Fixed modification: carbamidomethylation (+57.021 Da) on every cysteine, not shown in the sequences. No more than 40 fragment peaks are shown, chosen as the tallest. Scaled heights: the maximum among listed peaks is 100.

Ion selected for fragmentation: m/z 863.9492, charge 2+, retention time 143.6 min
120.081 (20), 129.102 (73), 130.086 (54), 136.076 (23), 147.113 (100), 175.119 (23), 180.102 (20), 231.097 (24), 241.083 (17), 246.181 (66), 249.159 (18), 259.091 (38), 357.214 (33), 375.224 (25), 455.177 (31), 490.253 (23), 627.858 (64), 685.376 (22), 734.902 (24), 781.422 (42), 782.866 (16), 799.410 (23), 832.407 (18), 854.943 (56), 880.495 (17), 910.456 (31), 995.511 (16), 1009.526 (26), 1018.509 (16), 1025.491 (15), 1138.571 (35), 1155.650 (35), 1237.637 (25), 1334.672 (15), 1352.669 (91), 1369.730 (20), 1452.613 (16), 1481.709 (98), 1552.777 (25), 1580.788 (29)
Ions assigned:
- y1, 147.113
- y2, 246.181
- y3, 375.224
- y4, 490.253
- y10, 1155.650
- y11++, 627.858
- y12, 1369.730
- y12++, 685.376
- y13++, 734.902
- b2, 259.091
- b9, 1025.491
- b10, 1138.571
- b11, 1237.637
- b12, 1352.669
- b13, 1481.709
- b14, 1580.788
- y1-H2O, 129.102
- y1-NH3, 130.086
- y3-H2O, 357.214
- b2-H2O, 241.083
- b4-H2O, 455.177
- b12-H2O, 1334.672
- a2, 231.097
- a14, 1552.777
- parent-H2O++, 854.943
Plausible peptides:
1. EEVDVPRAELVDEVK | 0.99
Modifications: none
Chemical formula: C74H123N19O28
Calculated mass: 1725.8785 Da
Error: +3.1 ppm

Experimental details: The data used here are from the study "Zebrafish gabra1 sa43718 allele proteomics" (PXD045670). Source organism: Danio rerio. Recorded for this sample: material: whole brain homogenate. Digested with trypsin. Run on Q Exactive.